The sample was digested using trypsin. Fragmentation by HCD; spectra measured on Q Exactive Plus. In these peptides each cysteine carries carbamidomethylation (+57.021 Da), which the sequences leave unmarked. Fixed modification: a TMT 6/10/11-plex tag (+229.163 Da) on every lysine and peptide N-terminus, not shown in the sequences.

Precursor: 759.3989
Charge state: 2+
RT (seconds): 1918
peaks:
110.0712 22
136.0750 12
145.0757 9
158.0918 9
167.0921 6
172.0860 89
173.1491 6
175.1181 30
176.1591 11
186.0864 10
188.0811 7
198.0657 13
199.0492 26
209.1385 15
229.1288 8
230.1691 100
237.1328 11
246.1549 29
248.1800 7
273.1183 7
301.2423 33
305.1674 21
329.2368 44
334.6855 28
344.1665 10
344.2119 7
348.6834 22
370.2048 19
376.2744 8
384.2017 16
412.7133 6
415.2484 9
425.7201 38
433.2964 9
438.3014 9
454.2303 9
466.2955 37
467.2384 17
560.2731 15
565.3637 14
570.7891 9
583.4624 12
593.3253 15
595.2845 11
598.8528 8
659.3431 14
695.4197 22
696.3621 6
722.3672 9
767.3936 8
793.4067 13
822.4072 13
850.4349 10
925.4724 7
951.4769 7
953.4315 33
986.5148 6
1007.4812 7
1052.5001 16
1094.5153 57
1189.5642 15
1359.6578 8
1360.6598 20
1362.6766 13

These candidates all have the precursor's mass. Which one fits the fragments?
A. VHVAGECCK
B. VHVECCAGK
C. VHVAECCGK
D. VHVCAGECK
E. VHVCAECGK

The answer is VHVCAECGK, option E.

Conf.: 99%
Labelled peaks: 110.07: imm(H), 230.17: tag ion, 301.24: a1, 329.24: b1, 376.27: y1, 433.30: y2, 438.30: a2, 454.23: b6-18^2+, 466.30: b2, 565.36: b3, 593.33: y3, 595.28: y8^2+, 722.37: y4, 793.41: y5, 925.47: b6, 953.43: y6, 1052.50: y7, 1189.56: y8